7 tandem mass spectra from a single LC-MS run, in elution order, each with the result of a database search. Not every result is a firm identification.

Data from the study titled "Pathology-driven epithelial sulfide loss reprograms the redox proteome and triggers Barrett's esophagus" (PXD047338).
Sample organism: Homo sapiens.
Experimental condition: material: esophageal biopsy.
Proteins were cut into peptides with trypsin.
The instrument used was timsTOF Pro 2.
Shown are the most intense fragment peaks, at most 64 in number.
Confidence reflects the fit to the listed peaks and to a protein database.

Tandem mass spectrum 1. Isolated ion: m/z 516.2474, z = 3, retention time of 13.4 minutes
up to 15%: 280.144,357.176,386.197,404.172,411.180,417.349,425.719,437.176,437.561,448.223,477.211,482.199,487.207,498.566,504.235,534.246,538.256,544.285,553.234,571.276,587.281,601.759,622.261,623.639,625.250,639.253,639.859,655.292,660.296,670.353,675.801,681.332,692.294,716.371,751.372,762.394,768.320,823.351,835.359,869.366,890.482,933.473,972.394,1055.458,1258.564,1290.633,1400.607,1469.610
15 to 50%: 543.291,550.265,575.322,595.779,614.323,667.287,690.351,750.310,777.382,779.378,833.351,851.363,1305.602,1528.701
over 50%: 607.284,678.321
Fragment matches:
y_6 690.351
y_5 575.322
y_10++ 595.779
y_7 777.382
b_12 1400.607
b_4-NH3 477.211
b_5-H2O 639.253
b_12-NH3++ 692.294
b_8 972.394
b_3 357.176
Sequence: ELNHM[+31.9898]LSDTGNRK, 0.90

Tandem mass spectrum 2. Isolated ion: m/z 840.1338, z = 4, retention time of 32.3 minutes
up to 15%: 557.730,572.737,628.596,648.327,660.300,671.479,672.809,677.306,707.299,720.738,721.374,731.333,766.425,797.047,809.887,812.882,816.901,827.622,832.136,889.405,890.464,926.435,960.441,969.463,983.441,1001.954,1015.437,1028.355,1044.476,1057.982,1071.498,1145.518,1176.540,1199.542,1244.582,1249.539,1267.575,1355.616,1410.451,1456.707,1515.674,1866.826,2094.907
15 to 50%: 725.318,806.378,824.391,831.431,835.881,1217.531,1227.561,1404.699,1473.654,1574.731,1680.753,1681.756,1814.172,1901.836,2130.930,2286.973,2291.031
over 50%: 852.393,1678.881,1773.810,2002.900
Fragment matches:
y_17 1773.810
y_19 2002.900
b_8 824.391
y_18 1901.836
b_13 1227.561
y_20 2130.930
b_7 725.318
b_8-H2O 806.378
y_13 1473.654
precursor-NH3++++ 835.881
y_19++ 1001.954
b_22++ 1057.982
b_7-H2O 707.299
y_12++ 672.809
b_14 1355.616
b_20-H2O 1866.826
y_9 1015.437
y_25++ 1267.575
Sequence: AHQTGETVTGSGTQTQAGATQ[+0.9840]TVEQDSSHQTGR, 0.85; AHQTGETVTGSGTQTQ[+0.9840]AGATQTVEQDSSHQTGR, 0.05
Too few site-determining ions to place the modification firmly.

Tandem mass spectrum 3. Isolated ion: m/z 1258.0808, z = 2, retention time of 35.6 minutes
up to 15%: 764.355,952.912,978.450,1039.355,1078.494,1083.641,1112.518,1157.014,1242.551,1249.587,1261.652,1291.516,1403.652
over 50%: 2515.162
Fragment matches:
precursor 2515.162
y_15 1403.652
b_11 1112.518
y_13 1249.587
y_8 764.355
Sequence: QVSNPEAGETVPGGQAQTGASTESGR, 0.60; something unlisted, 0.40

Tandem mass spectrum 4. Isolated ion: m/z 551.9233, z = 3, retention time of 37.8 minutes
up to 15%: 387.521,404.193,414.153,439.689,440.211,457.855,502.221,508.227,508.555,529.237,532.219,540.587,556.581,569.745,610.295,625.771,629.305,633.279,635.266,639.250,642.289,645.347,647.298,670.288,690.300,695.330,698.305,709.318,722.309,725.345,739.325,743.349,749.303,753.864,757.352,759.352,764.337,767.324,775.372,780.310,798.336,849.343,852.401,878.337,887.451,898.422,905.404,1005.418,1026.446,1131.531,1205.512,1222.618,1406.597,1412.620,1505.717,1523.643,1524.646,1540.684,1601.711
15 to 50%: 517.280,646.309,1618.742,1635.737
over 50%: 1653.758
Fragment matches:
precursor 1653.758
y_4 517.280
y_5 646.309
y_11 1412.620
b_6 767.324
y_3 404.193
y_12-NH3 13C 1524.646
y_11-NH3++ 698.305
y_10-H2O++ 633.279
y_12 1540.684
y_10++ 642.289
y_8 1026.446
y_12-NH3 1523.643
a_6 739.325
y_6-NH3 757.352
y_7 887.451
b_6-H2O 749.303
Sequence: LQEKEDLQELNDR, carrying an aluminium ion in place of three protons (+23.958 Da) at an undetermined site, 0.90

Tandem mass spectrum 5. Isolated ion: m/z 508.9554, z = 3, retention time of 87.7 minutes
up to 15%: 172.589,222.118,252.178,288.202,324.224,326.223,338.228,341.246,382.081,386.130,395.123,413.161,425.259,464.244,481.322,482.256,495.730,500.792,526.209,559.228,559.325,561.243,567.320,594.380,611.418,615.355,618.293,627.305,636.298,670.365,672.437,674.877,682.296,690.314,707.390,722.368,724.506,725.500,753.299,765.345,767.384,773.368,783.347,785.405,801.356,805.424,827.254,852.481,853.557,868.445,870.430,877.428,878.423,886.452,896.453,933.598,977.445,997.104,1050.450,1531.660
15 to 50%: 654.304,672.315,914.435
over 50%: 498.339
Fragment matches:
y_4 498.339
b_8 914.435
b_6 672.315
b_6-H2O 654.304
b_7 801.356
b_7-H2O 783.347
y_5 611.418
a_7 773.368
y_6 724.506
a_8 886.452
internal LLP 324.224
b_4-H2O 482.256
y_2 288.202
y_7 853.557
Sequence: ELKEN[+0.9840]GELLPILR, 0.85; something unlisted, 0.15

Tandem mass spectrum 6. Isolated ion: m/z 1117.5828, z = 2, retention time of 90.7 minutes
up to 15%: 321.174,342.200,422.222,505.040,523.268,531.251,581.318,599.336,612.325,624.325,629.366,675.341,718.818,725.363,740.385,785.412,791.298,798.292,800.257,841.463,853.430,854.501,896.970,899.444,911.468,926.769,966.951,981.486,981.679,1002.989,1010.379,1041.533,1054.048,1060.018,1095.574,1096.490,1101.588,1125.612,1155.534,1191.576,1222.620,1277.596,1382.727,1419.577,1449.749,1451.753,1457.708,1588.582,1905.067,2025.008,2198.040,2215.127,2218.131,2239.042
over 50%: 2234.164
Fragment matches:
precursor 2234.164
y_11 1222.620
b_5 599.336
b_7 899.444
y_4 422.222
y_9 981.486
y_13 1449.749
y_7 725.363
b_5-H2O 581.318
y_5 523.268
y_8 853.430
b_6 785.412
b_9 1125.612
y_6 624.325
b_3 342.200
y_3 321.174
y_17-NH3++ 1002.989
Sequence: VLETK[+27.9949]WNLLQQQTTTTSSK, 0.80; [+27.9949]-VLETKWNLLQQQTTTTSSK, 0.10
Too few site-determining ions to place the modification firmly.

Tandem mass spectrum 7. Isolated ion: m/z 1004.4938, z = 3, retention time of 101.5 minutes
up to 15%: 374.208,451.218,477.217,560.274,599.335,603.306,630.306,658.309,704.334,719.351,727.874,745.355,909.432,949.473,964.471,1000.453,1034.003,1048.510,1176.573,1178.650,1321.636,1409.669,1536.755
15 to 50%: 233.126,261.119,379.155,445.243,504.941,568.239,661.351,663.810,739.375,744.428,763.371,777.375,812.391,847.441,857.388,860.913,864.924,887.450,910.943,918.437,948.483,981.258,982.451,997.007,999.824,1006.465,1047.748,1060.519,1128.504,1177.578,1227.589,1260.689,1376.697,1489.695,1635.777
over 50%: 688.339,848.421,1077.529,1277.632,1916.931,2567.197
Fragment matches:
b_17-H2O 1916.931
y_9 1077.529
y_22 2567.197
b_6 688.339
y_11 1277.632
b_14 1635.777
y_8 948.483
y_6 661.351
b_16++ 918.437
b_4 445.243
y_12 1376.697
y_7 847.441
b_16-H2O++ 909.432
b_7 745.355
b_12++ 704.334
y_10 1176.573
b_3 374.208
y_11-H2O++ 630.306
b_5 560.274
Sequence: M[+15.9949]LLADQGQSW[+3.9949]KEEVVTVETWQEGSLK, 0.80; something unlisted, 0.20